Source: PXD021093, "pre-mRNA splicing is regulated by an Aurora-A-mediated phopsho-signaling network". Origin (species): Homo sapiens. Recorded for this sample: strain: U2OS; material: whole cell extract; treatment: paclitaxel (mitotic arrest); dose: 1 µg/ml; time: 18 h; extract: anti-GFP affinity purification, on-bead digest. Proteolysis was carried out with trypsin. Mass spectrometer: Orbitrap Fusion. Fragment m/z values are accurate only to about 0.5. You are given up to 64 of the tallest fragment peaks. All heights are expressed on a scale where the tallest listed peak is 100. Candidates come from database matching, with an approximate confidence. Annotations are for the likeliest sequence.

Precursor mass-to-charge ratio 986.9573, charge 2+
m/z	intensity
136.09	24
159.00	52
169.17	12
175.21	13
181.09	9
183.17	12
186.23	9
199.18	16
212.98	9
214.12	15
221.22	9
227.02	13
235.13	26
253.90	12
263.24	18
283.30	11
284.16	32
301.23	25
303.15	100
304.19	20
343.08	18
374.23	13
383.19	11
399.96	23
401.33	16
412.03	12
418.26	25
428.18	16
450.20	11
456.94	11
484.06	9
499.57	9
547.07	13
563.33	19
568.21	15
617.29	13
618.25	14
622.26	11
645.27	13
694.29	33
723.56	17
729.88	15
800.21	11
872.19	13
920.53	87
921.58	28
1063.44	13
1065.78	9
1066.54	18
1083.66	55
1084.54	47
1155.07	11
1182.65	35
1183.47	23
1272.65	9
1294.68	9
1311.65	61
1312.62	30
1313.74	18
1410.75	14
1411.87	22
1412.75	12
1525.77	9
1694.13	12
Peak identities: {"159.00": "imm(W)", "175.21": "y1", "235.13": "a2", "263.24": "b2", "303.15": "y2", "401.33": "y3-NH3", "418.26": "y3", "563.33": "b4", "694.29": "y5", "920.53": "y7", "921.58": "y7 13C", "1066.54": "y8-NH3", "1083.66": "y8", "1084.54": "y8 13C", "1182.65": "y9", "1183.47": "y9 13C", "1311.65": "y10", "1312.62": "y10 13C", "1410.75": "y11"}
Peptide matches:
  YVWNVEVYPEFEDQR (confidence 99%)
Chemical formula: C92H125N21O28; Theoretical neutral mass: 1971.9003 Da; Error: -0.1 ppm; Matched intensity: 53%; Protein match: WD repeat-containing protein 62 (WDR62, O43379); Residues: 406-420; Neutral mass: 1971.900 Da